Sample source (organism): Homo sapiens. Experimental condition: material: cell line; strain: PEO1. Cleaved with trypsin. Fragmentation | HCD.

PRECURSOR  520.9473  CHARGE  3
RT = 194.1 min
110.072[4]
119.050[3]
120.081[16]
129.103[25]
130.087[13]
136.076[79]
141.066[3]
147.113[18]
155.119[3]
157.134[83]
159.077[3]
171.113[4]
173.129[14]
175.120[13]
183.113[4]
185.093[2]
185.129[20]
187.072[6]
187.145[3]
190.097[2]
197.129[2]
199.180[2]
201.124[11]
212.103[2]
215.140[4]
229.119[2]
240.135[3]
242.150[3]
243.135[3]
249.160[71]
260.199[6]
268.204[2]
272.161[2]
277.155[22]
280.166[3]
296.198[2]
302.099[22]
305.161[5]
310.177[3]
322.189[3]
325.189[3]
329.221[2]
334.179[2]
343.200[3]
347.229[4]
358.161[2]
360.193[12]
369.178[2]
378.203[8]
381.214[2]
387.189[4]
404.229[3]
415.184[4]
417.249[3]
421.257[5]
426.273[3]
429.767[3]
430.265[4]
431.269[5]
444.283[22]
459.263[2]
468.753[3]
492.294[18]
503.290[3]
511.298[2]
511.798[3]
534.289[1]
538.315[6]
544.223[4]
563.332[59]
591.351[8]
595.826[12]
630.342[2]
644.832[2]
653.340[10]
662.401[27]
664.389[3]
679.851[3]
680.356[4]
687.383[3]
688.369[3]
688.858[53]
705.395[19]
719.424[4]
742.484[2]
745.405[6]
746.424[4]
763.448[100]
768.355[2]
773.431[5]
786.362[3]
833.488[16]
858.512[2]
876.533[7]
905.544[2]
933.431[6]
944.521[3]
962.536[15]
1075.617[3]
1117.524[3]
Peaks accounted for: y(1) = 147.113, y(2) = 260.199, y(3) = 347.229, y(4) = 444.283, y(5) = 591.351, y(6) = 705.395, y(7) = 833.488, y(7) 2+ = 417.249, y(8) = 962.536, y(9) = 1075.617, y(9) 2+ = 538.315, y(10) 2+ = 595.826, y(11) 2+ = 653.340, y(12) 2+ = 688.858, y(13) 2+ = 745.405, b(2) = 185.129, y(1)-H2O = 129.103, y(1)-NH3 = 130.087, y(3)-H2O = 329.221, y(4)-H2O = 426.273, y(6)-H2O = 687.383, y(6)-NH3 = 688.369, y(8)-H2O = 944.521, y(11)-NH3 2+ = 644.832, y(12)-H2O 2+ = 679.851, a(2) = 157.134, internal-ADD = 302.099, internal-DLE = 358.161, internal-LADD = 415.184, imm(F) = 120.081, y(12)-H2O 2+ M+1 = 680.356
Best candidate: ALADDLEKNFPSLK
Estimated probability: 99%
PTMs: none | Calculated mass: 1559.8195 Da | Mass error: +0.4 ppm | Bond coverage: 13 of 13 | Protein: Protein SAAL1 (SAAL1, Q96ER3) | Stretches of unproven order: none